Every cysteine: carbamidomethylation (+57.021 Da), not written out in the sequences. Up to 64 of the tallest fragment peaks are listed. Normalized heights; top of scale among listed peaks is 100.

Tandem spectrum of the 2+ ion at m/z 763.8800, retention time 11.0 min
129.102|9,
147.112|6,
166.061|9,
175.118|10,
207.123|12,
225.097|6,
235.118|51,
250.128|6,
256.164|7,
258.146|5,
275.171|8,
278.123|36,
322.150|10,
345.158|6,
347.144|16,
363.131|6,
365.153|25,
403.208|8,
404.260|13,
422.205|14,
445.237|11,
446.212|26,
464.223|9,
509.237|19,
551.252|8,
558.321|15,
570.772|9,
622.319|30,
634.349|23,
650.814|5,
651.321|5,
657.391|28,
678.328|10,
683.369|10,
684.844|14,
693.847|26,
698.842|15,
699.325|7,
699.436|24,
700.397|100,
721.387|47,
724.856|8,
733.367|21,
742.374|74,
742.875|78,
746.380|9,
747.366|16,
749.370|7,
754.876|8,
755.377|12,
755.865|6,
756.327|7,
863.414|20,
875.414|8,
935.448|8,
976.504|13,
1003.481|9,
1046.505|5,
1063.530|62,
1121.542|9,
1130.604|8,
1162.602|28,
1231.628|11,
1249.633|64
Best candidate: [Carbamyl]-PHSVSLNDTETRK [0.99]
Mods: carbamylation on the N-terminus | Calculated mass: 1525.7485 Da | Bond coverage: 10 of 12 | From protein: Vesicle-associated membrane protein-associated protein A (VAPA, Q9P0L0) | Protein's organism: Homo sapiens
Annotated peaks: 1249.633 = y11, 1063.530 = y9, 278.123 = b2, 1162.602 = y10, 693.847 = y12^2, 446.212 = b4-H2O, 365.153 = b3, 634.349 = y5, 863.414 = y7, 347.144 = b3-H2O, 684.844 = y12-H2O^2, 976.504 = y8, 404.260 = y3, 755.377 = p-H2O^2 13C, 1231.628 = y11-H2O, 129.102 = y1-H2O, 464.223 = b4, 754.876 = p-H2O^2, 551.252 = b5, 749.370 = y6, 250.128 = a2, 147.112 = y1, 1046.505 = y9-NH3

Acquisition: Taxon: Homo sapiens. Experimental condition: run type: fraction series; strain: HEK293; material: cells; dose: 1 mg peptide; fraction: 03. The enzyme used for digestion was trypsin. The data were collected using HCD fragmentation.